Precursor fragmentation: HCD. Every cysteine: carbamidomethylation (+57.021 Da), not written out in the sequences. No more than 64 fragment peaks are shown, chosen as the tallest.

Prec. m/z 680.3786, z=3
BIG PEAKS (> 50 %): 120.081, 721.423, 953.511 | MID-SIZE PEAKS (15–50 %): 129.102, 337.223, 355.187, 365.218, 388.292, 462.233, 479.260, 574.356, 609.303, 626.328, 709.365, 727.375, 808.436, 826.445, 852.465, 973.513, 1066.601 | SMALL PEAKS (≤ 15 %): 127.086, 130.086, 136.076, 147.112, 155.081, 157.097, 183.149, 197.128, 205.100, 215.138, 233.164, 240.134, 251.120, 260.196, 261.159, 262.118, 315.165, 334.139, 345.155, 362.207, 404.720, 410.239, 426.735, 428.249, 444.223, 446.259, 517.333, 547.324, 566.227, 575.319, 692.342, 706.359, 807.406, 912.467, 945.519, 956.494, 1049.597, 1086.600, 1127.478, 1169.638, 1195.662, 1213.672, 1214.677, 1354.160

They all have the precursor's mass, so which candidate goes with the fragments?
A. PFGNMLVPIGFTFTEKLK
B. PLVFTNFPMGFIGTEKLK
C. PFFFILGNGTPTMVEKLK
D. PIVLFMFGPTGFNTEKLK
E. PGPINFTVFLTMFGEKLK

E
Matches among the b and y ions: 4 for A, 4 for B, 4 for C, 4 for D and 19 for E.

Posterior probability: 90%
Explained peaks: 120.081: F immonium, 127.086: a2, 129.102: y1-H2O, 130.086: y1-NH3, 147.112: y1, 155.081: b2, 197.128: int. LT-H2O, 215.138: int. LT, 233.164: int. FL-CO, 260.196: y2, 261.159: int. FL, 262.118: int. NF, 315.165: int. GEK, 334.139: int. FGE, 337.223: a4, 362.207: int. FLT, 365.218: b4, 388.292: y3, 426.735: y7²⁺, 428.249: int. GEKL, 462.233: b5-NH3, 479.260: b5, 517.333: y4, 574.356: y5, 609.303: b6-NH3, 626.328: b6, 709.365: b7-H2O, 721.423: y6, 727.375: b7, 808.436: b8-H2O, 826.445: b8, 852.465: y7, 945.519: a9, 953.511: y8, 956.494: b9-NH3, 973.513: b9, 1066.601: y9, 1086.600: b10, 1169.638: b11-H2O, 1195.662: y10-H2O, 1213.672: y10, 1214.677: y10 iso1